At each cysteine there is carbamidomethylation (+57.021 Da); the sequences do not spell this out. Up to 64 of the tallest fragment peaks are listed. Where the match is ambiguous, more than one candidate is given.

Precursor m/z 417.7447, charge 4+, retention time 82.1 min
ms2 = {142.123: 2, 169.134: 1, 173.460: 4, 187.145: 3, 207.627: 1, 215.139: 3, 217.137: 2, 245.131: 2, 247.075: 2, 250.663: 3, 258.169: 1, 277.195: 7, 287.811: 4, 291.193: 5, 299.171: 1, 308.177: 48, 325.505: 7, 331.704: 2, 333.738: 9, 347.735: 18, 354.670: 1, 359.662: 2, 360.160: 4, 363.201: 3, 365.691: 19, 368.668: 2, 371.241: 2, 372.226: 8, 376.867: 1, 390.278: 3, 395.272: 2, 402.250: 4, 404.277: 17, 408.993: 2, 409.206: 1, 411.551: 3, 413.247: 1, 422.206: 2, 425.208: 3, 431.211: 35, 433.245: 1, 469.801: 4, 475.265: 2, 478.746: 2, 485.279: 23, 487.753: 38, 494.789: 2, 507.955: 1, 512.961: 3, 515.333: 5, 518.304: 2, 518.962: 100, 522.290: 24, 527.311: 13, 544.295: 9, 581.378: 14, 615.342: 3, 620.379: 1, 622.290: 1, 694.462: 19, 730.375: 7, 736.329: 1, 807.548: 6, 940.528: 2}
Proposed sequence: ITRPLLLMN(deam)DKPAGK (near certain)
Calculated monoisotopic mass: 1666.9440 Da | Share of listed intensity explained: 82% | Bonds covered: 11 of 14 | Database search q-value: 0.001 | Observed mass: 1666.950 Da | Order taken from the database: P4-L5, P12-G14
Annotated peaks: 187.145 a2, 215.139 b2, 217.137 internal LM-CO, 245.131 internal LM, 247.075 internal MN(deam), 250.663 y5++, 287.811 y8+++, 291.193 b5++, 299.171 y6-H2O++, 308.177 y6++, 325.505 y9+++, 347.735 b6++, 360.160 internal LMN(deam), 363.201 y10+++, 365.691 y7++, 371.241 b3, 372.226 y4, 395.272 b7-H2O++, 404.277 b7++, 422.206 y8-H2O++, 431.211 y8++, 433.245 y12+++, 469.801 b8++, 478.746 y9-H2O++, 485.279 y13+++, 487.753 y9++, 507.955 b14+++, 518.304 b9-H2O++, 518.962 y14+++, 527.311 b9++, 544.295 y10++, 581.378 b5, 615.342 y6, 694.462 b6, 730.375 y7, 807.548 b7

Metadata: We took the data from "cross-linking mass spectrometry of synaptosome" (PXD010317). Species: Mus musculus. Sample details: run type: fraction series; strain: C57BL/6; material: cerebellum; extract: synaptosome fraction; treatment: DSSO cross-linking; fraction: SCX fraction 18. Peptides were produced with trypsin as the protease. The peptide ions were fragmented by CID; the mass spectrometer was LTQ Orbitrap Elite.